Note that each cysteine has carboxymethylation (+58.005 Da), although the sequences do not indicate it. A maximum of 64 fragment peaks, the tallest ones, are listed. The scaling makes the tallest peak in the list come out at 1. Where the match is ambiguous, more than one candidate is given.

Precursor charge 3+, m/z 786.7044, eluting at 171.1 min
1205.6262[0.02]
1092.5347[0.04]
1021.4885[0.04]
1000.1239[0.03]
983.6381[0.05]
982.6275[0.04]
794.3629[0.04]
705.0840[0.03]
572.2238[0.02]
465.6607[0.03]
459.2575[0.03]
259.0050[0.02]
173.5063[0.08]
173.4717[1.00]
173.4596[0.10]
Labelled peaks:
- 794.3629: y6+
- 1021.4885: y8+
- 1092.5347: y9+
- 1205.6262: y10+
Leading candidate: CVFMDADTLVLANIDDLFER (60%) or something else (40%)
Precursor neutral mass: 2357.091 Da

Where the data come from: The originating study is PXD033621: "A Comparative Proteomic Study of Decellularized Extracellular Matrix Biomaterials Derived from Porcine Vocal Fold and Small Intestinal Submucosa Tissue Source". Species sampled: Sus scrofa. Sample conditions: material: vocal fold; treatment: native (not decellularized). The digesting enzyme was trypsin. Run on Orbitrap Fusion.